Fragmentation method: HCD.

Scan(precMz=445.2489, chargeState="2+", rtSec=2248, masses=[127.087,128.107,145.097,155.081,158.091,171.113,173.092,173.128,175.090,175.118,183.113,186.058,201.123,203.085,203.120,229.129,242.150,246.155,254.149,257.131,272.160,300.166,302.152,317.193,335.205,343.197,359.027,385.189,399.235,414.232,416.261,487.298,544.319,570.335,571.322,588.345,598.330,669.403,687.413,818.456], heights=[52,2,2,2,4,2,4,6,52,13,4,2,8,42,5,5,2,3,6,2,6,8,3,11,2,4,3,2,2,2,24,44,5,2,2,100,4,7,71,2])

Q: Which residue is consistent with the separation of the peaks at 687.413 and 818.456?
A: The observed gap, 131.043, agrees with the residue mass of methionine (M), 131.040.

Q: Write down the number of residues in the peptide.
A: Residues: 9.

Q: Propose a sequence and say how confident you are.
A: AMVTAVAAR
How sure: secure

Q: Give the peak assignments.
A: {"145.097": "internal TA-CO", "155.081": "internal TA-H2O", "158.091": "y1-NH3+", "171.113": "internal AV", "173.092": "internal TA", "173.128": "internal VT-CO", "175.090": "a2+", "175.118": "y1+", "183.113": "internal VT-H2O", "201.123": "internal VT", "203.085": "b2+", "229.129": "y2-NH3+", "242.150": "internal AVA", "246.155": "y2+", "254.149": "internal VTA-H2O", "272.160": "internal VTA", "300.166": "y3-NH3+", "302.152": "b3+", "317.193": "y3+", "335.205": "y7-H2O++", "343.197": "internal TAVA", "385.189": "b4-H2O+", "399.235": "y4-NH3+", "416.261": "y4+", "487.298": "y5+", "570.335": "y6-H2O+", "571.322": "y6-NH3+", "588.345": "y6+", "669.403": "y7-H2O+", "687.413": "y7+", "818.456": "y8+"}